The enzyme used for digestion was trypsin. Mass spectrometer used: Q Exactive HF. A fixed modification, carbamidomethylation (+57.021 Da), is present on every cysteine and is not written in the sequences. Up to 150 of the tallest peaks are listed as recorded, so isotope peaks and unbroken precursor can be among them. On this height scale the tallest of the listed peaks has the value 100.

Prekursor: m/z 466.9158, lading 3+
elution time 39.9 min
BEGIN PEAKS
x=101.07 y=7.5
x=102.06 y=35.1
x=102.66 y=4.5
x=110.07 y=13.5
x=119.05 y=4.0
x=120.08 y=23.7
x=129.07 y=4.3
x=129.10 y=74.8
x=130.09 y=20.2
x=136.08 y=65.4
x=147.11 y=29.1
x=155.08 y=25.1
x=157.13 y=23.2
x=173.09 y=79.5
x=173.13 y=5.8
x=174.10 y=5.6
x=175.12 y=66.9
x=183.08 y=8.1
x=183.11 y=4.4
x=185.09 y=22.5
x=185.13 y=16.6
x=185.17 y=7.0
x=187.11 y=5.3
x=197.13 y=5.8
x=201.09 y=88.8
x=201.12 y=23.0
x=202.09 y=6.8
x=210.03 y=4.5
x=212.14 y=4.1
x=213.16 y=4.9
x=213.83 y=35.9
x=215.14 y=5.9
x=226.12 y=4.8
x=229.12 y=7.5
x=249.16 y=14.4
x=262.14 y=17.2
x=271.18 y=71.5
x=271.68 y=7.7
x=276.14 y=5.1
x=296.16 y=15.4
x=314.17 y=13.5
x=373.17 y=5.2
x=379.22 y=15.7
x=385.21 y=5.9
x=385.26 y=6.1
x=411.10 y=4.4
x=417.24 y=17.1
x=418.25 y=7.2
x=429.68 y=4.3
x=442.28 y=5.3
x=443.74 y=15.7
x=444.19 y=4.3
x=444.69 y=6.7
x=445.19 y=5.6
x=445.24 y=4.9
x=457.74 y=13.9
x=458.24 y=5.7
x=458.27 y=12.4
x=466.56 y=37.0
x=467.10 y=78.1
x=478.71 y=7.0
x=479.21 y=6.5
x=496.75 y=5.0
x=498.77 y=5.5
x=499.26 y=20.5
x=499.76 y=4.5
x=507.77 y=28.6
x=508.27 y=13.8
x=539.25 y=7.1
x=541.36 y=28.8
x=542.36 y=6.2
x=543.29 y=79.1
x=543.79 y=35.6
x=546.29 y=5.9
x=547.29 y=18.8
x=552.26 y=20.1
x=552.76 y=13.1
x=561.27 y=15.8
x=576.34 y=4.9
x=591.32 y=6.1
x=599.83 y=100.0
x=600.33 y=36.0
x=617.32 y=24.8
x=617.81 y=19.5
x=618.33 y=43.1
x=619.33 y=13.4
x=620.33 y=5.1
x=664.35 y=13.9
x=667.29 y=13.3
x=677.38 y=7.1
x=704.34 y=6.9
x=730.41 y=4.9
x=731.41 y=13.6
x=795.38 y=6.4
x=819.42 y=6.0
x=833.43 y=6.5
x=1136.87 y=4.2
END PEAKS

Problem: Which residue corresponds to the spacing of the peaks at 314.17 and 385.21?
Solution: Difference 71.04, in line with alanine (A) (residue mass 71.04).

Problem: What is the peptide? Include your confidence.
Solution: AELAQETDPLRR 99%

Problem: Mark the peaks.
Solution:
- 175.12: y1
- 541.36: y4
- 271.18: y4(2+)
- 379.22: y6(2+)
- 443.74: y7(2+)
- 507.77: y8(2+)
- 543.29: y9(2+)
- 599.83: y10(2+)
- 664.35: y11(2+)
- 201.09: b2
- 314.17: b3
- 385.21: b4
- 498.77: y8-18(2+)
- 499.26: y8-17(2+)
- 591.32: y10-17(2+)
- 183.08: b2-18
- 296.16: b3-18
- 173.09: a2
- 157.13: internal LA-28
- 185.13: internal LA
- 101.07: Q immonium
- 102.06: E immonium
- 174.10: a2 isotope
- 202.09: b2 isotope
- 271.68: y4(2+) isotope
- 499.76: y8-17(2+) isotope
- 508.27: y8(2+) isotope
- 542.36: y4 isotope
- 543.79: y9(2+) isotope
- 600.33: y10(2+) isotope
Likely interfering peptide: EAIAELER/2 at m/z 465.75, with y3 417.24, y4 546.29, y5 617.32, y6 730.41